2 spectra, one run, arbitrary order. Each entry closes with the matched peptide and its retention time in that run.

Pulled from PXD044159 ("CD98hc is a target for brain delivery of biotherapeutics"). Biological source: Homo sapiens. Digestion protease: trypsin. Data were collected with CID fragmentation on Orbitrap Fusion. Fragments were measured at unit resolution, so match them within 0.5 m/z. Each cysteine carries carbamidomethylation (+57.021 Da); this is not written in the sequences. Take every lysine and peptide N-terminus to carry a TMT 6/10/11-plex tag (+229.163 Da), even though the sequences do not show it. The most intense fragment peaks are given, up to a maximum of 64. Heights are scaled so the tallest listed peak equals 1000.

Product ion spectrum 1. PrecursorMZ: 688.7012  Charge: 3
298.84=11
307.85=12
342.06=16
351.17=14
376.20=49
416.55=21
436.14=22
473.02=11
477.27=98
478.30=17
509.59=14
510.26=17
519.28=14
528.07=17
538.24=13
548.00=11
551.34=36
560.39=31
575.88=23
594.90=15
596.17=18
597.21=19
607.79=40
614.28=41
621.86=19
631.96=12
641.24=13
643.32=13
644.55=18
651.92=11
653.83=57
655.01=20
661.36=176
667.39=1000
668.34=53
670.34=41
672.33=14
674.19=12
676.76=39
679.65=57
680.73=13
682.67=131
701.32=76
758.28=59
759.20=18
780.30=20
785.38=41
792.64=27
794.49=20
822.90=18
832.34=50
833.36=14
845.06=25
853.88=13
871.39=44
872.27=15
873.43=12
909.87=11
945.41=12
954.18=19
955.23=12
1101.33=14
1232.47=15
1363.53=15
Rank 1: DLANDIM[+15.9949]TLMSHTK
Probability correct: 99%
Lower-ranked matches: -
Peaks accounted for:
298.84=11 [none]
307.85=12 [none]
342.06=16 [none]
351.17=14 [none]
376.20=49 [y1]
416.55=21 [y5^2]
436.14=22 [none]
473.02=11 [none]
477.27=98 [y2]
478.30=17 [y2 M+1]
509.59=14 [none]
510.26=17 [none]
519.28=14 [none]
528.07=17 [none]
538.24=13 [none]
548.00=11 [none]
551.34=36 [b8-H2O^2]
560.39=31 [b8^2]
575.88=23 [none]
594.90=15 [none]
596.17=18 [none]
597.21=19 [none]
607.79=40 [b9-H2O^2]
614.28=41 [y3]
621.86=19 [none]
631.96=12 [none]
641.24=13 [none]
643.32=13 [none]
644.55=18 [none]
651.92=11 [none]
653.83=57 [y9^2]
655.01=20 [none]
661.36=176 [none]
667.39=1000 [none]
668.34=53 [none]
670.34=41 [none]
672.33=14 [none]
674.19=12 [none]
676.76=39 [none]
679.65=57 [none]
680.73=13 [none]
682.67=131 [none]
701.32=76 [y4]
758.28=59 [b5]
759.20=18 [b5 M+1]
780.30=20 [none]
785.38=41 [b12-H2O^2]
792.64=27 [none]
794.49=20 [b12^2]
822.90=18 [none]
832.34=50 [y5]
833.36=14 [y5 M+1]
845.06=25 [b13^2]
853.88=13 [none]
871.39=44 [b6]
872.27=15 [b6 M+1]
873.43=12 [none]
909.87=11 [none]
945.41=12 [none]
954.18=19 [none]
955.23=12 [none]
1101.33=14 [none]
1232.47=15 [none]
1363.53=15 [none]
Retention time: 139.0 min

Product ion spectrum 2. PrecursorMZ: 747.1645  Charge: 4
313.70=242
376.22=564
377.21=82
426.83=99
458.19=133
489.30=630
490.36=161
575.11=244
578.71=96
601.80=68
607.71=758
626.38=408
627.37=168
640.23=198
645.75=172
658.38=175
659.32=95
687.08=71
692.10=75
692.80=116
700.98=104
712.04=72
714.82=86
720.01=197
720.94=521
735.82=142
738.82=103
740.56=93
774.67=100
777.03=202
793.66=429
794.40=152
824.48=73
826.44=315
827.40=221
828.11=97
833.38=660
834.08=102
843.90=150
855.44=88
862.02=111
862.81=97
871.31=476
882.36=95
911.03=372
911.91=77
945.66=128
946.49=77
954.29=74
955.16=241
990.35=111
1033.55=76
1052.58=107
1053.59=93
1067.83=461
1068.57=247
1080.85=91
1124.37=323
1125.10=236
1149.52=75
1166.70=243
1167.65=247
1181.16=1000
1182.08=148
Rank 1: IDISPAPENPHFCLSPELLHIK
Probability correct: 99%
Lower-ranked matches: -
Peaks accounted for:
313.70=242 [y3^2]
376.22=564 [y1]
377.21=82 [y1 M+1]
426.83=99 [y5^2]
458.19=133 [b2]
489.30=630 [y2]
490.36=161 [y2 M+1]
575.11=244 [none]
578.71=96 [none]
601.80=68 [none]
607.71=758 [none]
626.38=408 [y3]
627.37=168 [y3 M+1]
640.23=198 [none]
645.75=172 [none]
658.38=175 [b4]
659.32=95 [b4 M+1]
687.08=71 [none]
692.10=75 [none]
692.80=116 [none]
700.98=104 [b11^2]
712.04=72 [none]
714.82=86 [none]
720.01=197 [y10^2]
720.94=521 [y16^3]
735.82=142 [none]
738.82=103 [none]
740.56=93 [none]
774.67=100 [b12^2]
777.03=202 [y18^3]
793.66=429 [y11^2]
794.40=152 [none]
824.48=73 [none]
826.44=315 [b6]
827.40=221 [none]
828.11=97 [none]
833.38=660 [b20^3]
834.08=102 [none]
843.90=150 [none]
855.44=88 [none]
862.02=111 [y12^2]
862.81=97 [none]
871.31=476 [none]
882.36=95 [none]
911.03=372 [none]
911.91=77 [none]
945.66=128 [b15-H2O^2]
946.49=77 [none]
954.29=74 [b15^2]
955.16=241 [none]
990.35=111 [none]
1033.55=76 [none]
1052.58=107 [b8]
1053.59=93 [none]
1067.83=461 [b17^2]
1068.57=247 [none]
1080.85=91 [y16^2]
1124.37=323 [b18^2]
1125.10=236 [none]
1149.52=75 [b9-NH3]
1166.70=243 [b9]
1167.65=247 [none]
1181.16=1000 [none]
1182.08=148 [none]
Retention time: 154.2 min